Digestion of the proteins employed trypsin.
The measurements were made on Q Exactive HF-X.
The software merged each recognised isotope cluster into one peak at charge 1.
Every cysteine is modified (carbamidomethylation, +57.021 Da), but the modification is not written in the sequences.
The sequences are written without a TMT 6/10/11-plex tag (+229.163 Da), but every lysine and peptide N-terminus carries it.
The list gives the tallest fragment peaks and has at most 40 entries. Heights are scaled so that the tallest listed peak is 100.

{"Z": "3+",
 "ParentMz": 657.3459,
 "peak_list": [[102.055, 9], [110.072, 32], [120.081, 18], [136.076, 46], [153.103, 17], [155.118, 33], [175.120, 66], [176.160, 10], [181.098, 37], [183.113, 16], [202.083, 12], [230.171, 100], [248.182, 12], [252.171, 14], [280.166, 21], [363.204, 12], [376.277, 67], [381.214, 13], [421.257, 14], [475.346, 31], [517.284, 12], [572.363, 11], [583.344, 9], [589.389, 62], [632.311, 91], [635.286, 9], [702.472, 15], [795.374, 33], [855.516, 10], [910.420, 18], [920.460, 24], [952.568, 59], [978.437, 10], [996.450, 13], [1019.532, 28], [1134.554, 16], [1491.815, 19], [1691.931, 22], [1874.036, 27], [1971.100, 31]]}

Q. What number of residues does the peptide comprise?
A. 14 residues in total.

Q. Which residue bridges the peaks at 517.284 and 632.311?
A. The gap comes to 115.027. The residue that fits is aspartate (D), residue mass 115.027.

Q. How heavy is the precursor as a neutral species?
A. 1969.016 Da, i.e. (m/z − 1.00728) × 3.

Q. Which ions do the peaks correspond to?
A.
y1 376.28
y2 475.35
y3 589.39
y4 702.47
b3 517.28
b4 632.31
b5 795.37
b7 996.45
y3-NH3 572.36
b7-H2O 978.44
imm. E 102.06
imm. Y 136.08
cleaved tag 230.17

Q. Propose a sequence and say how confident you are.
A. SAEDYNSSNALNVK [0.99]